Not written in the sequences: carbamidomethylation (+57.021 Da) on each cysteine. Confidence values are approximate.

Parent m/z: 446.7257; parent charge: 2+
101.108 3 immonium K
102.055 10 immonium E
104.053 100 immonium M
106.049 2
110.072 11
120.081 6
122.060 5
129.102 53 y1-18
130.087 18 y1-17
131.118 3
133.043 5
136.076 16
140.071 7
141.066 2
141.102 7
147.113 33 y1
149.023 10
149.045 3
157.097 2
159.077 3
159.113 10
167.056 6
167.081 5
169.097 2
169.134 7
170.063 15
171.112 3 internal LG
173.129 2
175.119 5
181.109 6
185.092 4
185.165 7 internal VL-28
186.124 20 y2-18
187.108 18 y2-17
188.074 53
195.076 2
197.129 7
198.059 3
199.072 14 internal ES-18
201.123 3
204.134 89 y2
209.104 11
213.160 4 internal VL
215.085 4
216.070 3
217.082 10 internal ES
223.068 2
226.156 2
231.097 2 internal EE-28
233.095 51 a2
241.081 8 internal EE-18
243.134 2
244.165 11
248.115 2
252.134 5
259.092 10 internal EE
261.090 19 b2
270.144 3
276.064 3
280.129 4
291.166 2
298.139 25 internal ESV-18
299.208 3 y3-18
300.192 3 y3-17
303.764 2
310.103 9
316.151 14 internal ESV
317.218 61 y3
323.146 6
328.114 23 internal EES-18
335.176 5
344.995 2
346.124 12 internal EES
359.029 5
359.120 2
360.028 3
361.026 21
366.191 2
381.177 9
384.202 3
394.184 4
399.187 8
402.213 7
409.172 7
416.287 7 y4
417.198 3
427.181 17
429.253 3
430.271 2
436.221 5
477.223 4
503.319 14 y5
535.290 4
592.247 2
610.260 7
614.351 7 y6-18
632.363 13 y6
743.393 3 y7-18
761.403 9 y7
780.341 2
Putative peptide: MEESVLGK
Certainty: very strong, 99%
PTMs: none
Monoisotopic mass: 891.4372 Da
Error: -0.4 ppm
Backbone bonds with an ion: 7 of 7
Source protein: mitogen-activated protein kinase kinase (lic, Q9U983)
Neutral mass: 891.437 Da
Order not fixed by the main ion series: none

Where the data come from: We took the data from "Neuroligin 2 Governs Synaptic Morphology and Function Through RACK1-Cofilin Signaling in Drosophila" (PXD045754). Organism of origin: Drosophila melanogaster. The sample: extract: affinity pull-down. Digestion: trypsin. Instrument used: Q Exactive. Fragmentation used: HCD.